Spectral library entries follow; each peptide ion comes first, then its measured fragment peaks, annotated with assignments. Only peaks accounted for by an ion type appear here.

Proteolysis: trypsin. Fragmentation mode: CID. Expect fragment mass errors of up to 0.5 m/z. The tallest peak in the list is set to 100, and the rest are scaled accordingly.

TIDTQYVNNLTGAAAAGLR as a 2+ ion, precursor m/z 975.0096
[345.24, 15] y3
[416.37, 24] y4
[487.31, 44] y5
[558.31, 38] y6
[629.35, 10] y7
[686.37, 39] y8
[687.52, 12] y8 isotope
[787.50, 33] y9
[803.27, 12] b7-H2O
[868.06, 11] y17^2
[966.29, 100] precursor-H2O^2
[1014.60, 13] y11
[1128.52, 33] y12
[1129.66, 17] y12 isotope
[1162.39, 15] b10
[1227.56, 14] y13
[1228.68, 11] y13 isotope
[1246.41, 13] b11-NH3
[1263.41, 16] b11
[1390.81, 22] y14
[1391.52, 23] b13
[1392.46, 11] b13 isotope
[1444.46, 14] b14-H2O
[1445.42, 12] b14-H2O isotope
[1462.46, 24] b14
[1463.48, 14] b14 isotope
[1516.62, 15] b15-NH3
[1533.55, 18] b15
[1534.63, 13] b15 isotope
[1586.57, 11] b16-H2O
[1604.46, 24] b16
[1605.58, 20] b16 isotope
[1774.78, 15] b18
[1775.75, 11] b18 isotope
Estimated confidence: confident